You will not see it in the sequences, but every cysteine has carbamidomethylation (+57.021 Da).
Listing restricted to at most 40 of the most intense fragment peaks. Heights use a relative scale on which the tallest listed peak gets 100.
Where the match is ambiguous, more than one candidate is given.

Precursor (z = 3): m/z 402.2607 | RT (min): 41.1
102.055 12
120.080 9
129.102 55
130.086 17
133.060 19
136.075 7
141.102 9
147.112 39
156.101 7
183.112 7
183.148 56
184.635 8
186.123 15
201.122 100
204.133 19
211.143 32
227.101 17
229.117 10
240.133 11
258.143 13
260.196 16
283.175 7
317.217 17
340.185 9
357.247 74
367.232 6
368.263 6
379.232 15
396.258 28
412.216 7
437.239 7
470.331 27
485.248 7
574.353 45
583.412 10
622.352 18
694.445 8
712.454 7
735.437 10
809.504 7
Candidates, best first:
* GKPIPEILPIK | 0.99
Precursor error: +1.0 ppm | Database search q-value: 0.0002 | From protein: Zinc finger RNA-binding protein-like (LOC116290562, A0A6P8HAJ9) | Protein positions: 372-382 | Neutral mass: 1203.760 Da | Specificity: one end was not made by the enzyme | Residues the ladder does not order: G1-K2
Ions assigned:
102.055 12 imm E
120.080 9 unknown
129.102 55 y1-H2O
130.086 17 y1-NH3
133.060 19 unknown
136.075 7 unknown
141.102 9 unknown
147.112 39 y1
156.101 7 unknown
183.112 7 unknown
183.148 56 unknown
184.635 8 unknown
186.123 15 b2
201.122 100 unknown
204.133 19 unknown
211.143 32 unknown
227.101 17 unknown
229.117 10 unknown
240.133 11 unknown
258.143 13 unknown
260.196 16 y2
283.175 7 b3
317.217 17 unknown
340.185 9 IPE internal
357.247 74 y3
367.232 6 unknown
368.263 6 a4
379.232 15 b4-NH3
396.258 28 b4
412.216 7 unknown
437.239 7 PIPE internal
470.331 27 y4
485.248 7 unknown
574.353 45 unknown
583.412 10 y5
622.352 18 b6
694.445 8 y6-H2O
712.454 7 y6
735.437 10 b7
809.504 7 y7

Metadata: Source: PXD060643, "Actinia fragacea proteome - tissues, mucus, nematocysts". The sample comes from Actinia fragacea. Conditions of this sample: extract: SDT buffer protein extract, trypsin digest. Digestion: trypsin. The measurements were made on Q Exactive HF.